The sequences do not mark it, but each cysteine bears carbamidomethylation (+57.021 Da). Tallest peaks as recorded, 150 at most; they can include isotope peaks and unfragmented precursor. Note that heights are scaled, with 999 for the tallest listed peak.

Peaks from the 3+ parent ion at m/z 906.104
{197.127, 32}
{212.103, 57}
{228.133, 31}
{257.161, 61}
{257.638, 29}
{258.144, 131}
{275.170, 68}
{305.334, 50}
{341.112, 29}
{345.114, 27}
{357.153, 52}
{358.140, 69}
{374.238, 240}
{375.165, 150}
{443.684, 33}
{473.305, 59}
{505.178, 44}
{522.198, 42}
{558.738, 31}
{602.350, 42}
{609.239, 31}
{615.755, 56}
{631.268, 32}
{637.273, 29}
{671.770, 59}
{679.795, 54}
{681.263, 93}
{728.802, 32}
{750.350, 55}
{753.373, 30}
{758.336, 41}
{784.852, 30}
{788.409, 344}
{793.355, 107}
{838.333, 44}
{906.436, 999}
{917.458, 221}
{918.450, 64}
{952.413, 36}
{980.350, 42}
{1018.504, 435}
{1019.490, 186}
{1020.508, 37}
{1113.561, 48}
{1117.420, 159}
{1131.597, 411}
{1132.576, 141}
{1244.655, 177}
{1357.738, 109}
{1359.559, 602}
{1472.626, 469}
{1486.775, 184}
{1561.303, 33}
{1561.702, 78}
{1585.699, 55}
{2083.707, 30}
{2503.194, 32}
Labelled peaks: 275.170 is y2 | 374.238 is y3 | 473.305 is y4 | 602.350 is y5 | 788.409 is y7 | 917.458 is y8 | 1018.504 is y9 | 1131.597 is y10 | 1244.655 is y11 | 1357.738 is y12 | 1486.775 is y13 | 212.103 is b2 | 375.165 is b3 | 522.198 is b4 | 609.239 is b5 | 980.350 is b8 | 1117.420 is b9 | 615.755 is b10^2 | 1359.559 is b11 | 1472.626 is b12 | 1585.699 is b13 | 793.355 is b13^2 | 257.161 is y2-18 | 258.144 is y2-17 | 1113.561 is y10-18 | 357.153 is b3-18 | 358.140 is b3-17 | 505.178 is b4-17 | 671.770 is b11-17^2 | 784.852 is b13-17^2 | 228.133 is int. VQ | 637.273 is int. PCHIE
Leading candidate: NPYM[Oxidation]SNPCHIELILTEGEEVVQK [0.99]
PTMs: oxidation on M4 | Monoisotopic mass: 2715.2884 Da | Intensity explained: 67% | Cleavages seen: 17 of 22 | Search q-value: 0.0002

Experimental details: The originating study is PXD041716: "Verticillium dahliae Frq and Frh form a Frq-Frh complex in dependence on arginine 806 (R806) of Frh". This one is from Verticillium dahliae JR2. Recorded for this sample: strain: JR2; material: mycelium; medium: simulated xylem medium; time: 2 days; extract: GFP pull-down eluate. enzyme=trypsin. Acquired on Q Exactive HF. Peaks come from MaxQuant's processed lists, in which most multiply charged fragments are given as 1+.